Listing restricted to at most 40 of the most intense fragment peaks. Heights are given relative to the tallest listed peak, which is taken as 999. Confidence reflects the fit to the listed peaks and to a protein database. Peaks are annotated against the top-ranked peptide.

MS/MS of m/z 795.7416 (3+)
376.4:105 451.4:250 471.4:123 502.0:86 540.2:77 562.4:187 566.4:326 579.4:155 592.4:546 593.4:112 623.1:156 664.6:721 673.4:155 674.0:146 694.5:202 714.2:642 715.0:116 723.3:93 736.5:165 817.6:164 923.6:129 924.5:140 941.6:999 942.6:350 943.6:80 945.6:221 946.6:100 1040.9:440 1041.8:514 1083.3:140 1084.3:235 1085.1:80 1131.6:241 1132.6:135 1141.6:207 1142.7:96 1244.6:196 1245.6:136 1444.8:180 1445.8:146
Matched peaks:
ion	m/z
y1	451.4
y2	579.4
y3	694.5
y5	941.6
y5++	471.4
y7	1141.6
b1	376.4
b3	592.4
b6	817.6
b7	945.6
b8++	502.0
b9	1131.6
b9++	566.4
b10	1244.6
b10++	623.1
b11++	673.4
b12	1444.8
b12++	723.3
y2-NH3	562.4
y5-H2O	923.6
y5-NH3	924.5
b11-H2O++	664.6
b12-H2O++	714.2
b3 isotope	593.4
y5 isotope	942.6
b7 isotope	946.6
b9 isotope	1132.6
y7 isotope	1142.7
b10 isotope	1245.6
b12 isotope	1445.8
Leading candidate: [iTRAQ8plex]-ASEPGAQGEITVC[Carbamidomethyl]SDQK[iTRAQ8plex]
ID confidence: 99%
PTMs: an iTRAQ 8-plex tag on the N-terminus, carbamidomethylation on C13 and an iTRAQ 8-plex tag on K17
Share of listed intensity explained: 79%
Cleavages seen: 12 of 16
Protein match: ATP-dependent RNA helicase (Ddx24, A0A8I6AFW4)
Position in protein: 151-167
Measured neutral mass: 2384.203 Da

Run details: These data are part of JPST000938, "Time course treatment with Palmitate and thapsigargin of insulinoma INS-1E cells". Species of origin: Rattus rattus. Experimental condition: material: INS-1E insulinoma cells; strain: INS-1E. Enzyme used for proteolysis: trypsin. Note that the data were acquired on LTQ Orbitrap Velos with CID fragmentation. Fragment m/z values are accurate only to about 0.5.